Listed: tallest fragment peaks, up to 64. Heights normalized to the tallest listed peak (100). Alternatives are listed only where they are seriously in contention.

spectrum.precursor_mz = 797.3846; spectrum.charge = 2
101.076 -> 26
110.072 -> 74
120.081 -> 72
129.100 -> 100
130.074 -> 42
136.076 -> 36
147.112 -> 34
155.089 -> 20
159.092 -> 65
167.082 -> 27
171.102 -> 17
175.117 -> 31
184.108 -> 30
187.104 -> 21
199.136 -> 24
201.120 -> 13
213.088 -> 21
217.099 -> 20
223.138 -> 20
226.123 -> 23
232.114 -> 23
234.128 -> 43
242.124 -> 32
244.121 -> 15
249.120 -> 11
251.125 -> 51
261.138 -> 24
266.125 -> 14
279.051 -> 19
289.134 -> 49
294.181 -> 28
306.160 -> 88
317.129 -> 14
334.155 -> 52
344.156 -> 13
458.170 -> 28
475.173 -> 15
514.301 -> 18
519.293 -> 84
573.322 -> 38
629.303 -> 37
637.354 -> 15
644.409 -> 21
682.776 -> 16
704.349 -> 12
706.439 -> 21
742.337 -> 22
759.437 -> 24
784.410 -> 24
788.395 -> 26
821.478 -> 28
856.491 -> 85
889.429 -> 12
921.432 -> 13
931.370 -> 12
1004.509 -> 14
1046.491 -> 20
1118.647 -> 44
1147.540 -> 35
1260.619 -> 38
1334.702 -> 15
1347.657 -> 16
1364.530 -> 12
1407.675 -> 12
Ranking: {"WFLTC(mmts)LHQPQFK": "good"}
Modifications: methylthio (MMTS) blocking on C5 | Molecular formula: C76H108N18O16S2 | Monoisotopic mass: 1592.7632 Da | Matched intensity: 37% | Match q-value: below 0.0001 | Residues whose order the peaks leave open: C5-L6, H7-Q8, P9-Q10
Assignments:
y1-H2O+	129.100
a2+	306.160
y4+	519.293
H immonium	110.072
F immonium	120.081
W immonium	159.092
b2+	334.155
y10+	1260.619
y9+	1147.540
y1+	147.112
y2+	294.181
y6+	784.410
y8+	1046.491
y11++	704.349

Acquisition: The sample originates from Gallus gallus. enzyme=trypsin. Source instrument: Q Exactive.